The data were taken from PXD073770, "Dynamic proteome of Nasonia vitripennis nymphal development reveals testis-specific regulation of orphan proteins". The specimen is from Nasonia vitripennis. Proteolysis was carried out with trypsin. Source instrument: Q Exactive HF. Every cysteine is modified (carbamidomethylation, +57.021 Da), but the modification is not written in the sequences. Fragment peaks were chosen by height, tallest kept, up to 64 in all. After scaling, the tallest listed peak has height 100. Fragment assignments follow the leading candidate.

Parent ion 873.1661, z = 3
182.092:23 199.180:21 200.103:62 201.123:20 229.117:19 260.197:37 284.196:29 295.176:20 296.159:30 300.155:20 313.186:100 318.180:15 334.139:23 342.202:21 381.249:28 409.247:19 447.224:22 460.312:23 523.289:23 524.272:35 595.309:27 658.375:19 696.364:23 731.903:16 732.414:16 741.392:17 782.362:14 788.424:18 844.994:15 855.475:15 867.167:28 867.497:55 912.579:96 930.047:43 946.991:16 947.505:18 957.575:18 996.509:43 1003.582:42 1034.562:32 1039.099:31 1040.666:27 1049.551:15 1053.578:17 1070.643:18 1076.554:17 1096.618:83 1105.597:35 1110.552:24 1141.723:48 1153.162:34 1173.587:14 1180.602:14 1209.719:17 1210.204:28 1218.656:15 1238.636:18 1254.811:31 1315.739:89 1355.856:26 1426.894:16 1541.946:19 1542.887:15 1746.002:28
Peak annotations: 260.197 (y2 +LK), 460.312 (y4 +SI), 912.579 (y8), 1040.666 (y9 +K), 1141.723 (y10 +T), 1254.811 (y11 +L), 1355.856 (y12 +T), 1426.894 (y13 +A), 844.994 (y15 2+ +FD), 1746.002 (y16 +G), 930.047 (y17 2+ +L), 1003.582 (y18 2+ +F), 1039.099 (y19 2+ +A), 1096.618 (y20 2+ +D), 1153.162 (y21 2+ +I), 1209.719 (y22 2+ +L), 200.103 (b2 +QA), 313.186 (b3 +L), 182.092 (b2-H2O), 295.176 (b3-H2O), 296.159 (b3-NH3), 409.247 (b4-NH3), 523.289 (b5-H2O), 524.272 (b5-NH3), 595.309 (b6-NH3), 741.392 (b7-H2O), 855.475 (b8-NH3), 1173.587 (b11-H2O), 867.167 (parent-H2O 3+), 867.497 (parent-NH3 3+), 201.123 (internal IS), 229.117 (internal ID), 300.155 (internal IDA), 318.180 (internal FLG), 334.139 (internal DAF), 342.202 (internal LID), 447.224 (internal IDAF)
Ranking:
* QALIDAFLGFDATLTKPEIISILK - 0.99
Elemental formula: C123H201N27O35; Calculated mass: 2616.4778 Da; Mass error: -0.5 ppm; Explained intensity: 65%; Bonds covered: 16 of 23; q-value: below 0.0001; Precursor neutral mass: 2616.476 Da